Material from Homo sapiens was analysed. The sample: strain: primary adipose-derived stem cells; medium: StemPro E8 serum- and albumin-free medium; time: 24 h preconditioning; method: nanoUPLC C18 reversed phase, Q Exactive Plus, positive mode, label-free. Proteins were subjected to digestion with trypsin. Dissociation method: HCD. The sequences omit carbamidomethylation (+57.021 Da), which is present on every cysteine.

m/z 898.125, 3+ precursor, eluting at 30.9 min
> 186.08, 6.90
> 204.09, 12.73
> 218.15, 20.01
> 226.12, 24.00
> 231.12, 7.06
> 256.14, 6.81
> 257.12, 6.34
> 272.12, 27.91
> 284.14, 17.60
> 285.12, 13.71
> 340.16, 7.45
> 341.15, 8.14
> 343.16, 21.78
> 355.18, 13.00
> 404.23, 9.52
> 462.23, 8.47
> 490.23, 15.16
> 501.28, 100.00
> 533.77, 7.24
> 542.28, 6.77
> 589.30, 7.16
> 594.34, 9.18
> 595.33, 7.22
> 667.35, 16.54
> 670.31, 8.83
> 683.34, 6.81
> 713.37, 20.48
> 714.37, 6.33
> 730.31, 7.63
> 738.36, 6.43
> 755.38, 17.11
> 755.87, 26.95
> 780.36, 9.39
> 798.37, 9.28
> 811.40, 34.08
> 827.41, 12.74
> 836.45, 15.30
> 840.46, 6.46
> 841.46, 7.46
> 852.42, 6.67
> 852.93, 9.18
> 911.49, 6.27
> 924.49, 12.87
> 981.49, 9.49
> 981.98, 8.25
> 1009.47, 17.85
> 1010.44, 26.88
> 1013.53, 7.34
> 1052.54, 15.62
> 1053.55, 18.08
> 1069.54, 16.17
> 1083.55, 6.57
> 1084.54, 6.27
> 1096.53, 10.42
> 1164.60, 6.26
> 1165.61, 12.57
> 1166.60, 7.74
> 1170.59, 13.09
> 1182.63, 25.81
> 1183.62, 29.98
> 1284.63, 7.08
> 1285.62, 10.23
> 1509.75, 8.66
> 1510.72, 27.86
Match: GDVAFVKHQTVPQNTGGKNPDPWAK via the M+1 peak (likely, 65%); else GDVAFVKHQTVPQN(deam)TGGKNPDPWAK (long shot, 15%); else GDVAFVKHQTVPQ(deam)NTGGKNPDPWAK (long shot, 5%)
Precursor neutral mass: 2691.353 Da (M+1 peak)
Fragment assignments, assuming the first:
218.15 → y2
226.12 → int. PQ
256.14 → int. PW-CO
272.12 → b3
284.14 → int. PW
340.16 → int. PQN
343.16 → b4
355.18 → int. PWA
404.23 → y3
462.23 → a5
490.23 → b5
501.28 → y4
533.77 → b10-NH3²⁺
542.28 → b10²⁺
589.30 → b6
755.38 → y14²⁺
827.41 → y7
836.45 → b8-H2O
981.49 → b19-NH3²⁺
1069.54 → y10
1083.55 → b10
1165.61 → b11-NH3
1166.60 → y21-NH3²⁺
1170.59 → y11
1182.63 → b11
1284.63 → y12
1509.75 → y14